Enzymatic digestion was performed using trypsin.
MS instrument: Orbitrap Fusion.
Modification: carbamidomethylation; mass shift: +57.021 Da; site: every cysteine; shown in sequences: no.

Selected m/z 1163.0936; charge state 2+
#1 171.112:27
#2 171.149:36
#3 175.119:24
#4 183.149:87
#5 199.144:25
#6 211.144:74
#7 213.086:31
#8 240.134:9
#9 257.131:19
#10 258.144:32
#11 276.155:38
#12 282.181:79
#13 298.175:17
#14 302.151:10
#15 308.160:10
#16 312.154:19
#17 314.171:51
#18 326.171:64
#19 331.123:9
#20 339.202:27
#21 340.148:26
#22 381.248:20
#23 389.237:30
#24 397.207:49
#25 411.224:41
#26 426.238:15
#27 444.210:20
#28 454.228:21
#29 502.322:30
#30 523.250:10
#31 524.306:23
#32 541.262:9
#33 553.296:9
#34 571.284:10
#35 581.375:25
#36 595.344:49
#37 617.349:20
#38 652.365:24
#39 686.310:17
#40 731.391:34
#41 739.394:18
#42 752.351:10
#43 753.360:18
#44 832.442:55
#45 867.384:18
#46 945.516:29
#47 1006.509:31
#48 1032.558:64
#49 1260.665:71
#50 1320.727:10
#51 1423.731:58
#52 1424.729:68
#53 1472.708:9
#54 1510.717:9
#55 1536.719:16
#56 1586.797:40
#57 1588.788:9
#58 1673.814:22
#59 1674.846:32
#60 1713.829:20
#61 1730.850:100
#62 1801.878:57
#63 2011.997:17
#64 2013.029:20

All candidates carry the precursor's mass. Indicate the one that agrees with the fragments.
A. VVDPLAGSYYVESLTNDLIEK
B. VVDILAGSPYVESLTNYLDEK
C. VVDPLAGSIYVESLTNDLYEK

Select A (VVDPLAGSYYVESLTNDLIEK). The matched b and y ions number 23 for A, 5 for B and 14 for C.

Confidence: 0.99
Annotation:
mz,ion
171.15,a_2
183.15,internal PL-CO
199.14,b_2
211.14,internal PL
213.09,internal DP
258.14,y_2-H2O
276.16,y_2
282.18,internal PLA
312.15,internal VDP
314.17,b_3
326.17,internal DPL
331.12,internal TND
339.20,internal PLAG
389.24,y_3
397.21,internal DPLA
411.22,b_4
444.21,internal LTND
502.32,y_4
524.31,b_5
595.34,b_6
617.35,y_5
652.37,b_7
731.39,y_6
739.39,b_8
832.44,y_7
945.52,y_8
1006.51,y_18++
1032.56,y_9
1260.67,y_11
1423.73,y_12
1424.73,y_12 isotope
1586.80,y_13
1673.81,y_14
1713.83,y_15-NH3
1730.85,y_15
1801.88,y_16
2012.00,y_18